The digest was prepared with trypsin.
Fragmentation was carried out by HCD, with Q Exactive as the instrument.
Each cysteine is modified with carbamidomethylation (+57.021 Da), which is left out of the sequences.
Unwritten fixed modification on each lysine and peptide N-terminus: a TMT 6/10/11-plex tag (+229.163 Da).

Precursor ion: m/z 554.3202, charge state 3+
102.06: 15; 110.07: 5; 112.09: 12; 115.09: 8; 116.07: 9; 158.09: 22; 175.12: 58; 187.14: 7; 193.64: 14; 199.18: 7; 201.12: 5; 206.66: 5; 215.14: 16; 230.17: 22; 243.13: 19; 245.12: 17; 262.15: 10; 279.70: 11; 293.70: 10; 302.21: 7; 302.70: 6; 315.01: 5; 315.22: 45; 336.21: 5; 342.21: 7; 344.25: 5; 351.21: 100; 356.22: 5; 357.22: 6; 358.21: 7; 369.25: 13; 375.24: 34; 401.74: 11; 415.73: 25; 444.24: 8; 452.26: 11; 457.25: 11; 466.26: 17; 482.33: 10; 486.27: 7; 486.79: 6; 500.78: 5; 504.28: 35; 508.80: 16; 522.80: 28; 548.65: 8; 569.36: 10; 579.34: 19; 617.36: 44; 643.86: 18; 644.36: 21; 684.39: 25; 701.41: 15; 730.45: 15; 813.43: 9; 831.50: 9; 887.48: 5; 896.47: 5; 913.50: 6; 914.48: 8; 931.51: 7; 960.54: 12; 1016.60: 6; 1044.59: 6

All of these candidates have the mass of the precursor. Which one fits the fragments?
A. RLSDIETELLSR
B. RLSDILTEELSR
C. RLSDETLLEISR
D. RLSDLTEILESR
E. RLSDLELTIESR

C; RLSDETLLEISR. b and y ion matches: 12 for A, 11 for B, 19 for C, 12 for D and 9 for E.

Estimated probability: 0.99
What each peak is: 175.12 y1 | 262.15 y2 | 375.24 y3 | 504.28 y4 | 617.36 y5 | 730.45 y6 | 831.50 y7 | 960.54 y8 | 193.64 b1(2+) | 293.70 b3(2+) | 701.41 b4 | 351.21 b4(2+) | 415.73 b5(2+) | 931.51 b6 | 466.26 b6(2+) | 1044.59 b7 | 522.80 b7(2+) | 579.34 b8(2+) | 643.86 b9(2+) | 158.09 y1-17 | 245.12 y2-17 | 357.22 y3-18 | 358.21 y3-17 | 486.27 y4-18 | 482.33 b2-17 | 569.36 b3-17 | 684.39 b4-17 | 342.21 b4-18(2+) | 813.43 b5-17 | 913.50 b6-18 | 914.48 b6-17 | 457.25 b6-18(2+) | 1016.60 a7 | 187.14 internal TL-28 | 201.12 internal LS | 215.14 internal TL | 243.13 internal LE | 356.22 internal LLE | 102.06 imm(E) | 112.09 imm(R-17) | 230.17 tag ion | 644.36 b9(2+) 13C